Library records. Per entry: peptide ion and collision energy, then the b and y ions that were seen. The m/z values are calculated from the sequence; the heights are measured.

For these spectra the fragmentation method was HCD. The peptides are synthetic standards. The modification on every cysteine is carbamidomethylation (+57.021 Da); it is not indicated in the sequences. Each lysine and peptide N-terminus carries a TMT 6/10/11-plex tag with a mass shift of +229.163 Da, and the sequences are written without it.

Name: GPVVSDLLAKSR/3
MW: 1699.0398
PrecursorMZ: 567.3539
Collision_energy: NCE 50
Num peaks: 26
175.119 539 y1+
262.151 150 y2+
287.192 799 b1+
310.208 10 y3++
345.727 40 y4++
384.244 190 b2+
458.811 220 y6++
483.313 999 b3+
516.324 20 y7++
559.840 10 y8++
582.381 300 b4+
609.374 20 y9++
619.409 40 y3+
658.909 10 y10++
669.413 90 b5+
690.446 110 y4+
707.435 10 y11++
784.440 619 b6+
803.530 70 y5+
897.524 80 b7+
916.614 120 y6+
1010.608 20 b8+
1031.641 30 y7+
1118.673 80 y8+
1217.741 50 y9+
1316.810 20 y10+

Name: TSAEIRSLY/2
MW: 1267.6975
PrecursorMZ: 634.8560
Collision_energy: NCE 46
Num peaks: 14
182.081 80 y1+
295.165 40 y2+
331.218 150 b1+
418.250 220 b2+
444.261 70 b6++
487.777 20 b7++
489.287 410 b3+
538.298 60 y4+
618.330 999 b4+
651.382 210 y5+
731.414 130 b5+
780.425 30 y6+
851.462 30 y7+
938.494 60 y8+

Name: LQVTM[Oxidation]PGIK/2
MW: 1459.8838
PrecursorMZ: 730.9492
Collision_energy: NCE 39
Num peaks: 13
322.221 20 y4++
343.254 579 b1+
376.276 569 y1+
471.313 779 b2+
546.381 80 y3+
570.381 350 b3+
643.434 999 y4+
671.429 390 b4+
790.469 10 y5+
818.464 30 b5+
891.517 30 y6+
990.586 10 y7+
1118.644 10 y8+

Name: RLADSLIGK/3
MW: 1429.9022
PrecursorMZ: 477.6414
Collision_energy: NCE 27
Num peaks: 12
273.694 35 y3++
343.213 999 b4++
376.276 53 y1+
386.729 123 b5++
433.297 596 y2+
443.271 298 b6++
499.813 350 b7++
528.324 35 b8++
546.381 228 y3+
659.465 35 y4+
746.497 350 y5+
885.536 70 b6+

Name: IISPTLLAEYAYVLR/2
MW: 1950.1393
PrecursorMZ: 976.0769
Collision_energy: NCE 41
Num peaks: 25
175.119 330 y1+
288.203 70 y2+
343.254 999 b1+
387.271 40 y3+
456.338 470 b2+
543.370 310 b3+
550.335 60 y4+
621.372 60 y5+
741.471 140 b5+
784.435 250 y6+
854.555 260 b6+
913.478 60 y7+
967.639 110 b7+
984.515 110 y8+
1038.676 60 b8+
1097.599 90 y9+
1167.719 100 b9+
1210.683 60 y10+
1311.731 40 y11+
1330.782 20 b10+
1401.819 20 b11+
1408.783 310 y12+
1495.816 270 y13+
1564.882 20 b12+
1608.900 250 y14+

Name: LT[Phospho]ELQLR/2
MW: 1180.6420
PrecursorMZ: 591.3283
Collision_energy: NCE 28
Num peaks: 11
175.119 470 y1+
288.203 210 y2+
343.254 350 b1+
416.262 220 y3+
524.268 310 b2+
529.346 410 y4+
653.311 120 b3+
658.388 999 y5+
766.395 170 b4+
894.453 230 b5+
1007.538 160 b6+

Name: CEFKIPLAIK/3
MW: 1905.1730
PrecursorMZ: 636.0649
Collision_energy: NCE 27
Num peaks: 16
376.276 80 y1+
385.771 70 y5++
390.201 30 b1+
489.360 70 y2+
512.289 110 b4++
519.243 50 b2+
560.397 90 y3+
568.831 999 b5++
620.941 30 y7++
673.899 170 b7++
694.476 70 y8++
709.418 70 b8++
758.997 40 y9++
765.960 60 b9++
770.534 310 y5+
883.618 20 y6+

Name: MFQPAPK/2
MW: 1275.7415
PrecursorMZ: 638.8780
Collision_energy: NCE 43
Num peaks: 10
361.211 509 b1+
376.276 170 y1+
473.328 999 y2+
508.279 360 b2+
544.366 100 y3+
636.338 380 b3+
641.418 330 y4+
733.390 30 b4+
804.428 70 b5+
916.545 30 y6+

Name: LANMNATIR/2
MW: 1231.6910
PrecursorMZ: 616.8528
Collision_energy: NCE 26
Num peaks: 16
175.119 959 y1+
288.203 40 y2+
343.254 599 b1+
389.251 50 y3+
414.291 250 b2+
460.288 130 y4+
528.334 180 b3+
574.331 90 y5+
659.375 160 b4+
705.371 120 y6+
773.418 220 b5+
819.414 290 y7+
844.455 360 b6+
890.451 999 y8+
945.503 589 b7+
1058.587 470 b8+

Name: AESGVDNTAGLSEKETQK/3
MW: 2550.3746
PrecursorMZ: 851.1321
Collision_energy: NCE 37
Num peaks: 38
301.207 476 b1+
376.276 476 y1+
430.250 619 b2+
504.334 238 y2+
517.282 238 b3+
546.345 333 y5++
574.303 380 b4+
605.382 428 y3+
610.866 95 y6++
654.382 285 y7++
673.372 333 b5+
710.924 95 y8++
734.425 333 y4+
739.435 285 y9++
774.953 143 y10++
788.399 999 b6+
825.477 143 y11++
882.499 428 y12++
902.442 285 b7+
909.486 143 b14++
940.012 143 y13++
974.007 143 b15++
1003.489 190 b8+
1018.057 95 y15++
1024.531 48 b16++
1061.573 190 y16++
1074.526 190 b9+
1088.560 95 b17++
1091.682 143 y5+
1126.094 95 y17++
1131.548 238 b10+
1220.725 95 y6+
1244.632 95 b11+
1307.757 190 y7+
1331.664 48 b12+
1460.707 48 b13+
1477.863 143 y9+
1548.900 48 y10+

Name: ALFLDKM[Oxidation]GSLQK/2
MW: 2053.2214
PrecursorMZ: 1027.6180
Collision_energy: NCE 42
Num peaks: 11
301.207 999 b1+
376.276 539 y1+
414.291 809 b2+
504.334 250 y2+
561.360 579 b3+
617.418 160 y3+
674.444 220 b4+
704.450 80 y4+
761.472 320 y5+
789.471 559 b5+
1146.729 70 b6+

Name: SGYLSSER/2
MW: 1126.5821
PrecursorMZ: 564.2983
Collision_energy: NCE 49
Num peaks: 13
175.119 999 y1+
304.162 100 y2+
317.202 170 b1+
374.224 500 b2+
391.194 80 y3+
478.226 110 y4+
537.287 899 b3+
591.310 60 y5+
650.371 240 b4+
737.403 120 b5+
754.373 20 y6+
811.394 50 y7+
824.435 20 b6+

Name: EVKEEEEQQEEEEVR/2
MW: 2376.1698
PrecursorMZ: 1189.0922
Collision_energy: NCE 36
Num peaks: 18
175.119 939 y1+
274.187 999 y2+
359.213 410 b1+
403.230 290 y3+
458.281 410 b2+
532.273 330 y4+
661.315 509 y5+
730.388 310 b8++
794.417 310 b9++
923.460 270 b11++
944.582 320 b4+
987.981 290 b12++
1009.989 739 y14++
1046.475 430 y8+
1052.502 509 b13++
1175.517 390 y9+
1304.560 370 y10+
1331.709 470 b7+